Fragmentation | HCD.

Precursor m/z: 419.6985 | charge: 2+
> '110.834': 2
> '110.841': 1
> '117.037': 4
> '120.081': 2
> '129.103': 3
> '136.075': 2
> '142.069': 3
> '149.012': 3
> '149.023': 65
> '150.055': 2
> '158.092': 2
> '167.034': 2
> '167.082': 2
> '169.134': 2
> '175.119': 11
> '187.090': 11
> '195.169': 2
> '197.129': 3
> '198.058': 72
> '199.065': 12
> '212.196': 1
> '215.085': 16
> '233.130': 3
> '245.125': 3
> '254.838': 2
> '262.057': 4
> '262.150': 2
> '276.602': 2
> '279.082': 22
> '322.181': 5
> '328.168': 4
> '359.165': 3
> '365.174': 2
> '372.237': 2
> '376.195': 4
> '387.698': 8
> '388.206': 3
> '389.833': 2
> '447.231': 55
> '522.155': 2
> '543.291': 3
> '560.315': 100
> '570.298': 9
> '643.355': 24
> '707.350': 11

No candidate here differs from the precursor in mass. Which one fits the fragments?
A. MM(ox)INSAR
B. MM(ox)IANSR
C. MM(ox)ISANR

B
Matched b and y ions: 5 for A, 7 for B and 5 for C.

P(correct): 0.98
Matched peaks: [(158.09, "y(1)-NH3"), (175.12, "y(1)"), (215.09, "b(2)-CH4SO"), (245.13, "y(2)-NH3"), (262.15, "y(2)"), (279.08, "b(2)"), (328.17, "b(3)-CH4SO"), (359.17, "y(3)-NH3"), (376.20, "y(3)"), (387.70, "precursor-CH4SO++"), (447.23, "y(4)"), (543.29, "y(5)-NH3"), (560.32, "y(5)"), (643.36, "y(6)-CH4SO"), (707.35, "y(6)")]